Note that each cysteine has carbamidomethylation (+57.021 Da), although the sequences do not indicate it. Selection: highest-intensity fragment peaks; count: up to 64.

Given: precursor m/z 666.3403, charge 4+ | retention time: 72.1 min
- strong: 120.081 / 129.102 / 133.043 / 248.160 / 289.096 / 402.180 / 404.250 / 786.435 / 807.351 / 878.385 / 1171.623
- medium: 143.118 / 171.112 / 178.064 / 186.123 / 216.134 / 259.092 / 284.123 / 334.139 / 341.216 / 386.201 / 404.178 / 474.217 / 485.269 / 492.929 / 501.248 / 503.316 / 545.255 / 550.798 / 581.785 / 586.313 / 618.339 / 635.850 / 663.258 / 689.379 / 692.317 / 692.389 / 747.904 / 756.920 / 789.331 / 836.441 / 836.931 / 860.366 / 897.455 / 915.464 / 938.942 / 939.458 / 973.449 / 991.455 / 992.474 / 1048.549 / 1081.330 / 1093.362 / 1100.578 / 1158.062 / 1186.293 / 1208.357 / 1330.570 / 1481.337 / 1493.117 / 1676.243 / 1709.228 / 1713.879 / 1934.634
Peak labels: y2+ at 248.160; y4+ at 404.250; y5+ at 503.316; y6+ at 618.339; y7+ at 689.379; y8+ at 786.435; y9+ at 915.464; y11+ at 1100.578; y11++ at 550.798; y12+ at 1171.623; y12++ at 586.313; y13++ at 635.850; y14++ at 692.389; y16++ at 836.441; b2+ at 216.134; b4+ at 474.217; b5+ at 545.255; b6+ at 692.317; b7+ at 807.351; b7++ at 404.178; b8+ at 878.385; b9+ at 991.455; b17++ at 938.942; y1-H2O+ at 129.102; y9-H2O+ at 897.455; y15-NH3++ at 747.904; b7-H2O+ at 789.331; b8-H2O+ at 860.366; b9-H2O+ at 973.449; internal-VA-CO at 143.118; internal-VA at 171.112; internal-GK at 186.123; internal-EE at 259.092; internal-PAN[Deamidated] at 284.123; internal-CQ at 289.096; internal-AFD at 334.139; internal-QLV at 341.216; internal-AGKE at 386.201; internal-ICQ at 402.180; internal-CQLV at 501.248; imm(F) at 120.081; imm(C(cam)) at 133.043
Assignment: SKEEAFDAICQLVAGKEPAN[Deamidated]VGVTK, 99%
Mods: deamidation on N20
Elemental formula: C115H188N30O40S
Bond coverage: 18 of 24
Protein: Tubulin polymerization-promoting protein family member 3 (TPPP3, Q9BW30)
Protein positions: 91-115
Species: Homo sapiens
Neutral mass: 2661.332 Da
Order taken from the database: S1-K2, C10-Q11, G15-K16, G22-V23, T24-K25

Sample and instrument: Source species: Homo sapiens. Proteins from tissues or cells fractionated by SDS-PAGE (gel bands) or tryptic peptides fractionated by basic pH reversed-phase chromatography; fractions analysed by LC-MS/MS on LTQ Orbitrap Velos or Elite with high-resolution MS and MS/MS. Sample details: clinical group: histologically normal; time: adult; material: spinal cord; extract: basic reversed-phase peptide fractionation; method: basic reversed-phase fractionation, LTQ Orbitrap Elite; fraction: 18. The digesting enzyme was trypsin. Spectra were acquired by HCD fragmentation.